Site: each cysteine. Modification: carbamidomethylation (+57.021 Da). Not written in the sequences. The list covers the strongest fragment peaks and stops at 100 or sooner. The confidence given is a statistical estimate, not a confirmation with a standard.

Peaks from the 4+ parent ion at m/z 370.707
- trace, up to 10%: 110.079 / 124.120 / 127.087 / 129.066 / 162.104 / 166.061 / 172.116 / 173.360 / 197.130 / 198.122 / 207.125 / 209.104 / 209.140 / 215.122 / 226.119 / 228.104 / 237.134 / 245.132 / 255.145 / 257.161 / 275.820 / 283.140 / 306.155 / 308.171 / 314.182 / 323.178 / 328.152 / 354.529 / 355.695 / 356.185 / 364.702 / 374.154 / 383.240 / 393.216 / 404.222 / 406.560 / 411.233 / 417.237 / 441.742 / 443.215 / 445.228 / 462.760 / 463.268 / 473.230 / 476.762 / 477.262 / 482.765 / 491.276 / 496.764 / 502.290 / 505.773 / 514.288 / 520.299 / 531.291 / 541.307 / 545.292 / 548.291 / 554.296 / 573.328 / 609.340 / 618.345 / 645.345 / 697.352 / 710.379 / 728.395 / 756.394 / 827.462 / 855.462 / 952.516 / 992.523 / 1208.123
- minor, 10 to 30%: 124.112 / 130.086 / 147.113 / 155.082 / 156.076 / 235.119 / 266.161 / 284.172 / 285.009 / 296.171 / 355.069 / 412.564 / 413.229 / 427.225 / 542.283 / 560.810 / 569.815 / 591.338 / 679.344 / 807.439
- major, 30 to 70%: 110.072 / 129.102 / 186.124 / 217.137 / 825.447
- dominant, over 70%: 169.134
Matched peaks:
* 147.11 = y1 +K
* 284.17 = y2 +H
* 383.24 = y3 +V
* 520.30 = y4 +H
* 591.34 = y5 +A
* 296.17 = y5²⁺
* 728.40 = y6 +H
* 364.70 = y6²⁺
* 825.45 = y7 +P
* 413.23 = y7²⁺
* 275.82 = y7³⁺
* 541.31 = y10²⁺ +AGK
* 569.82 = y11²⁺ +G
* 618.35 = y12²⁺ +P
* 412.56 = y12³⁺
* 245.13 = b2 +IM
* 129.10 = y1-H2O
* 130.09 = y1-NH3
* 266.16 = y2-H2O
* 502.29 = y4-H2O
* 356.19 = y6-NH3²⁺
* 217.14 = a2
* 226.12 = internal PGA
* 257.16 = internal AGK
* 283.14 = internal PGAG
* 306.16 = internal PHA
* 308.17 = internal AHV
* 314.18 = internal GAGK
* 411.23 = internal PGAGK
* 443.22 = internal PHAH
* 445.23 = internal HAHV
* 542.28 = internal PHAHV
* 679.34 = internal PHAHVH
* 110.07 = immonium H
Ranking:
  IMPGAGKPHAHVHK | secure, 99%
Modifications: none; Theoretical neutral mass: 1478.7929 Da; Species: Homo sapiens; Neutral mass: 1478.799 Da

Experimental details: Taxon: Homo sapiens. The protease here was trypsin. Fragmentation was done with HCD.